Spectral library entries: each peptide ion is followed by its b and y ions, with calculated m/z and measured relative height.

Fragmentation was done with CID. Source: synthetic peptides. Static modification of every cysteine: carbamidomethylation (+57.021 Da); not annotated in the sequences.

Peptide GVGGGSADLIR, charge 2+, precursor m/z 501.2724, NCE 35
157.097[10] = b2
175.119[6] = y1
214.119[6] = b3
271.140[6] = b4
288.203[11] = y2
328.162[6] = b5
366.206[5] = y7++
394.717[2] = y8++
401.287[9] = y3
415.194[8] = b6
423.227[99] = y9++
472.762[5] = y10++
486.231[5] = b7
516.314[22] = y4
587.351[34] = y5
601.258[4] = b8
674.383[22] = y6
714.342[5] = b9
731.405[24] = y7
788.426[18] = y8
827.426[13] = b10
845.448[100] = y9

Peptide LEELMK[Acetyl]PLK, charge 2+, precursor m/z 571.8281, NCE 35
243.134[47] = b2
357.250[41] = y3
372.177[15] = b3
442.233[4] = b7++
450.765[2] = y7++
485.261[16] = b4
515.286[3] = y8++
527.355[31] = y4
616.301[11] = b5
658.396[40] = y5
771.480[26] = y6
786.407[30] = b6
883.459[1] = b7
900.522[100] = y7
996.543[20] = b8
1029.565[4] = y8

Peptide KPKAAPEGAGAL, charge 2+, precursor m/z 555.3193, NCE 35
203.139[1] = y2
226.155[5] = b2
260.160[1] = y3
297.192[1] = b6++
354.250[2] = b3
388.219[2] = y5
425.287[11] = b4
454.253[19] = b10++
489.772[100] = b11++
491.272[5] = y11++
496.324[11] = b5
614.314[10] = y7
685.352[4] = y8
722.420[7] = b7
756.389[1] = y9
779.441[3] = b8
850.478[9] = b9
884.484[6] = y10
907.500[3] = b10
978.537[2] = b11
981.536[4] = y11

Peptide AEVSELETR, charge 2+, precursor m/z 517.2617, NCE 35
175.119[6] = y1
201.087[57] = b2
276.167[40] = y2
300.155[33] = b3
367.688[1] = y6++
387.187[14] = b4
405.209[36] = y3
417.222[38] = y7++
481.743[6] = y8++
629.314[18] = b6
647.336[24] = y5
734.368[100] = y6
758.357[12] = b7
833.436[97] = y7
859.404[4] = b8

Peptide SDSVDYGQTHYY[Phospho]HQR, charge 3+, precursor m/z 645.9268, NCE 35
203.066[2] = b2
290.098[3] = b3
389.167[1] = b4
492.198[1] = y6++
504.194[2] = b5
542.722[2] = y7++
606.751[2] = y8++
635.262[14] = y9++
667.257[1] = b6
716.793[27] = y10++
774.307[100] = y11++
823.841[18] = y12++
867.357[61] = y13++
924.870[2] = y14++